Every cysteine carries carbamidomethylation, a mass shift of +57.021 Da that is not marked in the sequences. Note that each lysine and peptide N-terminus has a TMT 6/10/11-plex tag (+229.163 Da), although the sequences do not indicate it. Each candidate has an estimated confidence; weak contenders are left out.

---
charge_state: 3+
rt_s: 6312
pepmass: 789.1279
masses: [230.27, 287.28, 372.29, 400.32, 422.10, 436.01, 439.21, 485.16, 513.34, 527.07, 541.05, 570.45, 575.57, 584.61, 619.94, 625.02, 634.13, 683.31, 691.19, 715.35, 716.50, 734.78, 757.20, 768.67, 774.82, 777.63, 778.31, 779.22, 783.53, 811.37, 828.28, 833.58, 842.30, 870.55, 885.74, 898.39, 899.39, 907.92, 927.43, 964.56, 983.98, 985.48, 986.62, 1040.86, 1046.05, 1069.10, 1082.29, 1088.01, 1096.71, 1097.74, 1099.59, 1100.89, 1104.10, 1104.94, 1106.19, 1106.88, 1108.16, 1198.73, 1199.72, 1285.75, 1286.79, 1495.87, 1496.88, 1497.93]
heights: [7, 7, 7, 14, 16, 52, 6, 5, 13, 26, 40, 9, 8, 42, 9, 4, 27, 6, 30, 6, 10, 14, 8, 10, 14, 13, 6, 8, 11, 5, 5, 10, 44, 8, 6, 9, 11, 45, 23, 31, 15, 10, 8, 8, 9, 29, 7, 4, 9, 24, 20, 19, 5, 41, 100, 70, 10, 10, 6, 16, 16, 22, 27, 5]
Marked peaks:
  439.21 y3 +YTR
  683.31 y5 +MI
  811.37 y6 +Q
  898.39 y7 +S
  985.48 y8 +S
  1099.59 y9 +N
  1198.73 y10 +V
  1285.75 y11 +S
  1495.87 y13 +PI
  927.43 y14^2 +K
  983.98 y15^2 +I
  287.28 b1 +G
  400.32 b2 +L
  513.34 b3 +I
  870.55 b4 +K
  436.01 b4^2
  541.05 b6^2 +PI
  584.61 b7^2 +S
  634.13 b8^2 +V
  691.19 b9^2 +N
  734.78 b10^2 +S
  778.31 b11^2 +S
  842.30 b12^2 +Q
  907.92 b13^2 +M
  964.56 b14^2 +I
  1046.05 b15^2 +Y
  625.02 b8-18^2
  372.29 a2
  783.53 p-18^3
  986.62 y8 13C
  1199.72 y10 13C
Candidates:
  GLIKPISVNSSQMIYTR 99%
Explained intensity: 50%; Backbone bonds with an ion: 14 of 16; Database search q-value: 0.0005; Peptide ends: one end was not made by the enzyme

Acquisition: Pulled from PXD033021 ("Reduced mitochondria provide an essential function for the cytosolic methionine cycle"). Sample source (organism): Paratrimastix pyriformis. The sample: material: cells; tmt channels: differential centrifugation subcellular fractions (LOPIT). Enzyme: trypsin. Peptides were fragmented with CID and the spectra were recorded on Orbitrap Fusion. Fragment masses are of low resolution, good to about 0.5 m/z.